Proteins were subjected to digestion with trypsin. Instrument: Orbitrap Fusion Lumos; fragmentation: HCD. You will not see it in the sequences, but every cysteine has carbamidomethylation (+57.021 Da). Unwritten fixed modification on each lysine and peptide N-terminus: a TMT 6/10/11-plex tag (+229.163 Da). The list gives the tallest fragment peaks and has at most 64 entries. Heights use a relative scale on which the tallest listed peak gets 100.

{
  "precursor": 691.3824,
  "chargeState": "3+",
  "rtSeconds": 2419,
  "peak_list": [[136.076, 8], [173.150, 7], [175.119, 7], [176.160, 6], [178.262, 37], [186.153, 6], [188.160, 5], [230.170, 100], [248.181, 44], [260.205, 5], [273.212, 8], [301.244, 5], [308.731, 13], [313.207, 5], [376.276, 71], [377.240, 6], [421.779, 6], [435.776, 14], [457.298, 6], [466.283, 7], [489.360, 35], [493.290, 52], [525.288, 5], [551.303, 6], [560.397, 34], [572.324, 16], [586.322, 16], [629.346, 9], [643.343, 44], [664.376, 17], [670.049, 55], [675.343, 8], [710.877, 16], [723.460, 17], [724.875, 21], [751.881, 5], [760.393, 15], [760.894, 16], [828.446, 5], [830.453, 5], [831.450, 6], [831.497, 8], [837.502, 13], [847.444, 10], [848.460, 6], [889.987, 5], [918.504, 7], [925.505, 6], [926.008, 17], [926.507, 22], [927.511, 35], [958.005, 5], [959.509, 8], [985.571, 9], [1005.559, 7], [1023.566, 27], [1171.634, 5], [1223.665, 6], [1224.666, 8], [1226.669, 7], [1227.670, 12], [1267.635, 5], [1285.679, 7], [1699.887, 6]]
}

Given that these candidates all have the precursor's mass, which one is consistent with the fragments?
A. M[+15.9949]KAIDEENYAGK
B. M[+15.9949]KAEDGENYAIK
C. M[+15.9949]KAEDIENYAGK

B = M[+15.9949]KAEDGENYAIK.

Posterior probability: 0.99
Explained peaks:
136.076 immonium Y
230.170 whole tag
376.276 y1+
489.360 y2+
525.288 b5++
560.397 y3+
670.049 precursor-CH4SO+++
675.343 b8++
723.460 y4+
837.502 y5+
985.571 b5-CH4SO+
1005.559 y7-H2O+
1023.566 y7+
1171.634 b7-CH4SO+
1267.635 y9+
1285.679 b8-CH4SO+